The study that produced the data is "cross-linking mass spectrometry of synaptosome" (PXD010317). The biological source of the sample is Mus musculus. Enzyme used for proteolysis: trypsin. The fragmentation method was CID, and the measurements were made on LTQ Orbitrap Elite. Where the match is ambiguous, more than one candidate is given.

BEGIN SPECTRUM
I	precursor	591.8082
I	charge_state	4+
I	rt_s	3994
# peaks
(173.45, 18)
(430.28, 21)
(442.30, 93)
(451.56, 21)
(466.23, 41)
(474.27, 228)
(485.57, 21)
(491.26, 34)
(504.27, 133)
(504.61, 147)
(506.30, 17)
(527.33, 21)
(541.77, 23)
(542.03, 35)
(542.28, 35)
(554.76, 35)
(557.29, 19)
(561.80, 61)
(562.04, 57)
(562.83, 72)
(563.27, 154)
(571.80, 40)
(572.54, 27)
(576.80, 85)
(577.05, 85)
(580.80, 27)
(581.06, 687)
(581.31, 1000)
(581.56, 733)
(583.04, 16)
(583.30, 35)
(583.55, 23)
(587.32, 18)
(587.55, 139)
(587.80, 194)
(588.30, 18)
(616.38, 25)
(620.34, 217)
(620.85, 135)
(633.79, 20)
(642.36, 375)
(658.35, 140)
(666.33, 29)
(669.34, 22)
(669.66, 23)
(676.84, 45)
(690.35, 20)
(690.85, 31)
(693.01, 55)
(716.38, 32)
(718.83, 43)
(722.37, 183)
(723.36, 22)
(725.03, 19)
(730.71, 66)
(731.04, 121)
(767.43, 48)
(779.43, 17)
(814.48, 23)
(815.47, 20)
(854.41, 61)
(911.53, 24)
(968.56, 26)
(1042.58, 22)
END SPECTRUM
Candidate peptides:
#1 [+43.0058]-RPAAAASADRDDRGPPTSVAALR (prob. 0.75)
Observed mass: 2363.204 Da
Assignments: y12^2 = 620.34, prec-NH3^4 13C = 587.80, y22^3 = 722.37, y14^3 13C = 504.61, prec-NH3^4 = 587.55, y14^3 = 504.27, b22^3 13C = 731.04, y11^2 = 562.83, b22^3 = 730.71, b9 = 854.41, b21^3 = 693.01, b14-NH3^2 = 718.83, b13^3 = 466.23, y22^4 13C = 542.28, b11-NH3^2 = 554.76, y22^4 = 542.03, y10 = 968.56, y6 = 616.38, y9 = 911.53, y8 = 814.48, y4 = 430.28